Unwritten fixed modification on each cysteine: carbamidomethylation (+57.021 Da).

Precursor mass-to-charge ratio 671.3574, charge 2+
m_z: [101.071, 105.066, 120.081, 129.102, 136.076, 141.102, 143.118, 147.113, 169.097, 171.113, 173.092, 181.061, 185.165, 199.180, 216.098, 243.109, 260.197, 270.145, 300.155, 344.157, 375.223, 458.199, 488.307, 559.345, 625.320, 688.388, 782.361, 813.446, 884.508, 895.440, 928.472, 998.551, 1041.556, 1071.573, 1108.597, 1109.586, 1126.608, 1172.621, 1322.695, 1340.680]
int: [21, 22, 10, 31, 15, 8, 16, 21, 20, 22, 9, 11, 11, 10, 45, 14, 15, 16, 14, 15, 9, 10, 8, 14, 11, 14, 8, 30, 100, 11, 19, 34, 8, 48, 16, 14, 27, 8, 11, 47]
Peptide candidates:
1) SQQNPVEALDLK (very strong)
Mods: none; Monoisotopic mass: 1340.6936 Da; Error: +5.0 ppm; Intensity explained: 55%; Backbone bonds with an ion: 9 of 11; Neutral mass: 1340.700 Da
Peak identities: immonium Q (101.071); y1-H2O (129.102); y1 (147.113); b2 (216.098); QN internal (243.109); y2 (260.197); VEA internal (300.155); b3 (344.157); y3 (375.223); b4 (458.199); y4 (488.307); y5 (559.345); PVEALD internal (625.320); y6 (688.388); y8 (884.508); y9 (998.551); y10-H2O (1108.597); y10-NH3 (1109.586); y10 (1126.608)

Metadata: organism=Nicotiana benthamiana. Cleaved with trypsin. The software merged each recognised isotope cluster into one peak at charge 1.